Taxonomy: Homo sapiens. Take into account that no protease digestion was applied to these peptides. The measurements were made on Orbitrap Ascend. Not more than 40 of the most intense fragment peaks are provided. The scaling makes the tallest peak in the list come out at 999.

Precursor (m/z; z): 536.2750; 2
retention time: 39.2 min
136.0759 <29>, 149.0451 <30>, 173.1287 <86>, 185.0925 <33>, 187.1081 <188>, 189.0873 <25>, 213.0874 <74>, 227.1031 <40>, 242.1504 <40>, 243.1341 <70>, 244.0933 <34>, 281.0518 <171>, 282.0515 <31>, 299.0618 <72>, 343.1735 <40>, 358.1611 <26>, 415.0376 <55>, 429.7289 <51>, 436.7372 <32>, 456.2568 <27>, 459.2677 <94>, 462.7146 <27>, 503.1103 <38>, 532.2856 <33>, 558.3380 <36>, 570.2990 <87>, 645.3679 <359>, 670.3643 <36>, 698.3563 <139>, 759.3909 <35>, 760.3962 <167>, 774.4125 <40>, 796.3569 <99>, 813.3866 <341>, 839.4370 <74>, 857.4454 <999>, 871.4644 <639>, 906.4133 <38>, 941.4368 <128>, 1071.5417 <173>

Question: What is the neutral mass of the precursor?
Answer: 1070.535 Da = 2 × (m/z − 1.00728).

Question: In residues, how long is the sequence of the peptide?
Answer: Its length is 10 residues.

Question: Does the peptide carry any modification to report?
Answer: Nope.

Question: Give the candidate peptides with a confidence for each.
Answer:
#1 DVPDSVVQGR - 0.99

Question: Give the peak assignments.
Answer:
857.4454 y(8)
645.3679 y(6)
187.1081 a(2)
1071.5417 prec
760.3962 y(7)
459.2677 y(4)
213.0874 internal PD
839.4370 y(8)-H2O
343.1735 y(3)-NH3
558.3380 y(5)
185.0925 internal PD-CO